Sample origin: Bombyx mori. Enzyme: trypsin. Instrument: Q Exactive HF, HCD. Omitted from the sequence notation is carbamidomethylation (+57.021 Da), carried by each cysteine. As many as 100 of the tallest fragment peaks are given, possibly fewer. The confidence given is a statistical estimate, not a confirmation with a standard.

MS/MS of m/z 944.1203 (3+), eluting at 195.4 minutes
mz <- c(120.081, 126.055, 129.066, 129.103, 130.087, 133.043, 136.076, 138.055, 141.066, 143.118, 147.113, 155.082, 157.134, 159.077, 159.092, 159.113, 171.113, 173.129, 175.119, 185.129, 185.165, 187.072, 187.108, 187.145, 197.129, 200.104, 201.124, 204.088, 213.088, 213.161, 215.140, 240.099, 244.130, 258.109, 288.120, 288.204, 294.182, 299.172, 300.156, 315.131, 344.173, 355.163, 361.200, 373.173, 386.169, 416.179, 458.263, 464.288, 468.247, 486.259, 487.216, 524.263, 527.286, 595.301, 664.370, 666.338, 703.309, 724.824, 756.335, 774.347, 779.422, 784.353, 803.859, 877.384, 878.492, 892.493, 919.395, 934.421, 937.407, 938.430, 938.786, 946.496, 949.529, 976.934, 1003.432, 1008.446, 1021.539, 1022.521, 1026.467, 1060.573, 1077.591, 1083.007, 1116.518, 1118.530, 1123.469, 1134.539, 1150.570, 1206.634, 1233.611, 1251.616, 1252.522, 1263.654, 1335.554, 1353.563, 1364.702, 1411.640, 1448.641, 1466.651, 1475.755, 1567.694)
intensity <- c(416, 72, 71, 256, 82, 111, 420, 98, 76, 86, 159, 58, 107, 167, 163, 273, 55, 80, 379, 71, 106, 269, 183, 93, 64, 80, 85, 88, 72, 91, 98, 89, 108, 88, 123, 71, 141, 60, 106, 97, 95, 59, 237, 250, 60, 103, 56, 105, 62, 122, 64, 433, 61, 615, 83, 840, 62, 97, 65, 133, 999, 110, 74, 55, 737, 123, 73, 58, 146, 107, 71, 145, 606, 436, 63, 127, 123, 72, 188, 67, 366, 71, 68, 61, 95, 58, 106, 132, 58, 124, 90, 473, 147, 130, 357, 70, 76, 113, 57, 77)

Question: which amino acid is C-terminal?
K (lysine).

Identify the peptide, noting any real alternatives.
ALDNLDYESIVDACTEEIDAEGIFK - 0.99

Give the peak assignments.
120.081 -> imm(F) | 129.103 -> y1-H2O | 130.087 -> y1-NH3 | 133.043 -> imm(C(cam)) | 136.076 -> imm(Y) | 147.113 -> y1 | 157.134 -> a2 | 185.129 -> b2 | 294.182 -> y2 | 300.156 -> b3 | 464.288 -> y4 | 527.286 -> b5 | 664.370 -> y6 | 892.493 -> y8 | 934.421 -> b8 | 938.430 -> parent-NH3+++ | 1003.432 -> b9-H2O | 1021.539 -> y9 | 1116.518 -> b10-H2O | 1134.539 -> b10 | 1150.570 -> y10 | 1233.611 -> b11 | 1251.616 -> y11 | 1411.640 -> y12

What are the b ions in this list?
b2, b3, b5, b8, b10 and b11.